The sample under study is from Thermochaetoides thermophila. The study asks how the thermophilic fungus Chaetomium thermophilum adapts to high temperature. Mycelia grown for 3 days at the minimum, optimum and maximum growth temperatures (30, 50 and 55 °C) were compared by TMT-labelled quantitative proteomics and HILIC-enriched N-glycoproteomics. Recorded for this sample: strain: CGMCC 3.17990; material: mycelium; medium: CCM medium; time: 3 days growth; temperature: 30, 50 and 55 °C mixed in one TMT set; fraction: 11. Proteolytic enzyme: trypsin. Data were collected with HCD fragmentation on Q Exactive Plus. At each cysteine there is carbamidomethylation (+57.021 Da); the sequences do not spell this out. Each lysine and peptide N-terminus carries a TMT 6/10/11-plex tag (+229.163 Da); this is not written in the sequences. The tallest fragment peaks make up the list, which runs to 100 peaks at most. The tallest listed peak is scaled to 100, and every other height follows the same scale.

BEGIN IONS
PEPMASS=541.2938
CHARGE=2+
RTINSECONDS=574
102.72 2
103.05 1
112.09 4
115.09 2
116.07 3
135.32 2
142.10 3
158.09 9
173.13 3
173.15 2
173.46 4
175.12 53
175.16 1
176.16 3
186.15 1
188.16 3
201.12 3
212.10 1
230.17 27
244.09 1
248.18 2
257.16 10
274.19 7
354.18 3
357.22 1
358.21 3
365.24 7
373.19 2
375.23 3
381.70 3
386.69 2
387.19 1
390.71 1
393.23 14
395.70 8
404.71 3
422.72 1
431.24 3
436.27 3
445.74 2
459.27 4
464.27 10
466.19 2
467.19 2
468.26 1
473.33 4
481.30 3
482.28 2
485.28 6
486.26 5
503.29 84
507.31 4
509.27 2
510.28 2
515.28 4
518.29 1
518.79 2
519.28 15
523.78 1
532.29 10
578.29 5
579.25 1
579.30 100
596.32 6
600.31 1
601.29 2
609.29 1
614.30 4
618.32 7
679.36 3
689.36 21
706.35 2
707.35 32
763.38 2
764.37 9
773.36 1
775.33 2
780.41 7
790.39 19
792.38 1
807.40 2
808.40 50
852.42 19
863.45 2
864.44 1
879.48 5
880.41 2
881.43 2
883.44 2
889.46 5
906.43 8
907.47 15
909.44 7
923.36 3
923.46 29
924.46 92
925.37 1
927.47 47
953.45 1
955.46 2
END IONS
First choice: YADQTVR, probability 99%
Molecular formula: C44[13C]4H77N12[15N]O15
Calculated mass: 1080.5767 Da
Share of listed intensity explained: 60%
Bonds covered: 6 of 6
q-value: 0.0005
Source protein: T-complex protein 1 subunit eta (CTHT_0018870, G0S2X8)
Protein positions: 446-452
Taxon: Chaetomium thermophilum
Residues the ladder does not order: none
Marked peaks: 112.09 [imm R-NH3] | 158.09 [y1-NH3] | 173.13 [int TV-CO] | 175.12 [y1] | 201.12 [int TV] | 230.17 [intact tag] | 244.09 [int DQ] | 257.16 [y2-NH3] | 274.19 [y2] | 357.22 [y3-H2O] | 358.21 [y3-NH3] | 365.24 [a1] | 375.23 [y3] | 393.23 [b1] | 436.27 [a2] | 464.27 [b2] | 485.28 [y4-H2O] | 486.26 [y4-NH3] | 503.29 [y4] | 532.29 [parent-H2O++] | 579.30 [b3] | 600.31 [y5-H2O] | 601.29 [y5-NH3] | 618.32 [y5] | 679.36 [a4] | 689.36 [y6] | 707.35 [b4] | 780.41 [a5] | 790.39 [b5-H2O] | 808.40 [b5] | 879.48 [a6] | 889.46 [b6-H2O] | 907.47 [b6]